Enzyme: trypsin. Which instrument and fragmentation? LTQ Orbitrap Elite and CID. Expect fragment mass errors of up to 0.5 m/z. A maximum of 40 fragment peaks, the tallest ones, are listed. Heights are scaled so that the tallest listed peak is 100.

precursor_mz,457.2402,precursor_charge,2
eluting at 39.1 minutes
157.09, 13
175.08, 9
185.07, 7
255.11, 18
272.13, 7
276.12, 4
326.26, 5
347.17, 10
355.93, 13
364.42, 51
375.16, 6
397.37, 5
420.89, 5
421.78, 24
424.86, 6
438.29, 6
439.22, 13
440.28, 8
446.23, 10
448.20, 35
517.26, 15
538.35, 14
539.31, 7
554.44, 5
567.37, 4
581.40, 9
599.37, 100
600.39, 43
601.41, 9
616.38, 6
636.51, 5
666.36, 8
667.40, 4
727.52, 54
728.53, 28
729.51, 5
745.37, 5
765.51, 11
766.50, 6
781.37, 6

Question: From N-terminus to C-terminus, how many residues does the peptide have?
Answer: 9 residues in total.

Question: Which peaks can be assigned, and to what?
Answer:
ion	m/z
y1 +R	175.08
y3 +GD	347.17
y4 +V	446.23
y5 +A	517.26
y6 +V	616.38
y7 +E	745.37
y8++ +P	421.78
b4	397.37
b6 +AV	567.37
y1-H2O	157.09
y2-H2O	272.13
y7-H2O++	364.42
prec-H2O++	448.20

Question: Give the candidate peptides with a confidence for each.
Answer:
* APEVAVGDR (firm)

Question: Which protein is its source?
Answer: Co-chaperonin GroES (groES, A0A7V9ZA58), residues 55 to 63.

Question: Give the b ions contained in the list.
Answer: b4 and b6.